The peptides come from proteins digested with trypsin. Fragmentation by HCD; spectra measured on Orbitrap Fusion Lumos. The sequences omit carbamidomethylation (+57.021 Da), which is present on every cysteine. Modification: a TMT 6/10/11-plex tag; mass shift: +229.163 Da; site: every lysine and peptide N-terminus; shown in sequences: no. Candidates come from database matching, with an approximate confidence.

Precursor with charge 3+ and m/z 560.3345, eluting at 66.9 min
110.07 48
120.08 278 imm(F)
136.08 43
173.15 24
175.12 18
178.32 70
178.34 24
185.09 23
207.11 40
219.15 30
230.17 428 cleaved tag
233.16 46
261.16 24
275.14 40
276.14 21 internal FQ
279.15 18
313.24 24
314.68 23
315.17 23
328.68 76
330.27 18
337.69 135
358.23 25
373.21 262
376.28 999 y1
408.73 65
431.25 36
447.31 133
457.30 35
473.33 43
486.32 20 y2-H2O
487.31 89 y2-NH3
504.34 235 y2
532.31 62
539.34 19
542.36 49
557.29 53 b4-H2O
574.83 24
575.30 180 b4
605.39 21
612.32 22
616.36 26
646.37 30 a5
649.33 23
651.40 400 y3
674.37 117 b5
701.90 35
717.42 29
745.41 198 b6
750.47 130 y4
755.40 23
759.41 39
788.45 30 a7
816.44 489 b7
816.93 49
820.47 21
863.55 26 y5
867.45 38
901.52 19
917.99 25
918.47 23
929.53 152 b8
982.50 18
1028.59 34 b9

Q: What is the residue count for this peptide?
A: The peptide has 12 residues.

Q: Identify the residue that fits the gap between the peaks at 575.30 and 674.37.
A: That is a gap of 99.07, so it matches valine (V) (residue mass 99.07).

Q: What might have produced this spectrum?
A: SGNSVAALVFQK (very high)

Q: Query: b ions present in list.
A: b4, b5, b6, b7, b8 and b9.

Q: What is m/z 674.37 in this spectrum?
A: At m/z 674.37 the ion is b5, which denotes the first 5 residues (SGNSV), charge 1+.

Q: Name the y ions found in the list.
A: y1, y2, y3, y4 and y5.

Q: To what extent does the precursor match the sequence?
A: With a calculated m/z of 560.3346, the error comes to -0.2 ppm.